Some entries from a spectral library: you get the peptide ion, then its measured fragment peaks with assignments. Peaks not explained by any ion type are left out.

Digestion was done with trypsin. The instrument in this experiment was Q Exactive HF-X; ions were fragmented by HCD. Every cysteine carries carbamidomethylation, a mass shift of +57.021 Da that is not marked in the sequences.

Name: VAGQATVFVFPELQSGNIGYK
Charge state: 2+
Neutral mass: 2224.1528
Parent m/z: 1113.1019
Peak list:
x=129.104 y=613 (y1-H2O)
x=147.115 y=658 (y1)
x=171.115 y=1163 (b2)
x=242.153 y=569 (internal LQ)
x=257.128 y=1615 (internal AGQ)
x=328.165 y=1396 (internal AGQA)
x=356.198 y=1389 (b4)
x=367.201 y=1147 (y3)
x=399.241 y=621 (a5)
x=419.232 y=569 (internal ATVF)
x=427.233 y=863 (b5)
x=510.274 y=4351 (b6-H2O)
x=528.281 y=1464 (b6)
x=609.344 y=2725 (b7-H2O)
x=627.352 y=1407 (b7)
x=651.361 y=738 (y6)
x=738.388 y=1940 (y7)
x=756.416 y=1710 (b8-H2O)
x=757.406 y=747 (b8-NH3)
x=774.425 y=1504 (b8)
x=855.487 y=1106 (b9-H2O)
x=866.451 y=825 (y8)
x=873.504 y=770 (b9)
x=979.533 y=1062 (y9)
x=1188.622 y=615 (y11-NH3)
x=1205.632 y=10000 (y11)
x=1352.702 y=7515 (y12)
x=1451.770 y=2791 (y13)
x=1598.844 y=4807 (y14)
x=1697.903 y=1191 (y15)
x=1798.951 y=882 (y16)
//
Match probability: 99%

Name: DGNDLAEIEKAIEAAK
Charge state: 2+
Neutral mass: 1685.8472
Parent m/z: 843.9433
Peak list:
x=129.104 y=4362 (y1-H2O)
x=130.088 y=2183 (y1-NH3)
x=147.115 y=5664 (y1)
x=185.131 y=926 (internal LA)
x=218.153 y=4189 (y2)
x=287.103 y=2745 (b3)
x=289.191 y=4351 (y3)
x=314.175 y=1125 (internal LAE)
x=384.121 y=1547 (b4-H2O)
x=385.103 y=1343 (b4-NH3)
x=402.131 y=10000 (b4)
x=418.234 y=3415 (y4)
x=442.272 y=987 (internal IEKA)
x=487.221 y=2706 (a5)
x=498.190 y=1802 (b5-NH3)
x=515.216 y=2351 (b5)
x=531.321 y=2043 (y5)
x=569.230 y=1268 (b6-NH3)
x=584.346 y=958 (y6-H2O)
x=586.254 y=1881 (b6)
x=586.839 y=1793 (y11++)
x=602.361 y=3674 (y6)
x=643.384 y=3642 (y12++)
x=700.895 y=1372 (y13++)
x=715.300 y=1868 (b7)
x=730.462 y=2521 (y7)
x=757.922 y=1277 (y14++)
x=786.426 y=3770 (y15++)
x=828.388 y=957 (b8)
x=834.940 y=1938 (prec-H2O++)
x=835.436 y=3415 (prec-NH3++)
x=859.501 y=5196 (y8)
x=972.588 y=4985 (y9)
x=1101.630 y=6766 (y10)
x=1156.564 y=1836 (b11)
x=1172.667 y=9660 (y11)
x=1269.647 y=1275 (b12)
x=1285.754 y=1319 (y12)
x=1398.697 y=942 (b13)
//
Match probability: 99%